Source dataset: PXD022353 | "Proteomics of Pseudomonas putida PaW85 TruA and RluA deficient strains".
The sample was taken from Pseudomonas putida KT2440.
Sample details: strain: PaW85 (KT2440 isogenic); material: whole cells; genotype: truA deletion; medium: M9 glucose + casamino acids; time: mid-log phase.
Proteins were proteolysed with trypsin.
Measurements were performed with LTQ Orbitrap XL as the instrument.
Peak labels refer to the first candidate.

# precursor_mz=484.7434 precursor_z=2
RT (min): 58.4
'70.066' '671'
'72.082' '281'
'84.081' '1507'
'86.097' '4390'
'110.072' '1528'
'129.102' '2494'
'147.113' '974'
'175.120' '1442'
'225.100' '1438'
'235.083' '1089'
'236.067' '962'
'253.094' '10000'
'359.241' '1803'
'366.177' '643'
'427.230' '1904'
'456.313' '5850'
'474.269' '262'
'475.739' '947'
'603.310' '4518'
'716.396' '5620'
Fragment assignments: 175.12 is y1, 359.24 is y3, 474.27 is y4, 603.31 is y5, 716.40 is y6, 427.23 is y7 2+, 253.09 is b2, 366.18 is b3, 235.08 is b2-H2O, 225.10 is a2, 475.74 is p-H2O 2+, 86.10 is immonium L/I, 110.07 is immonium H
Ranked matches: {"DHIEDLAR": "99%"}
Calculated monoisotopic mass: 967.4723 Da
Backbone bonds with an ion: 6 of 7
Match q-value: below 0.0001
Protein match: DUF481 domain-containing protein (PP_1357, Q88N59)
Protein positions: 204-211
Taxon: Pseudomonas putida
Precursor neutral mass: 967.472 Da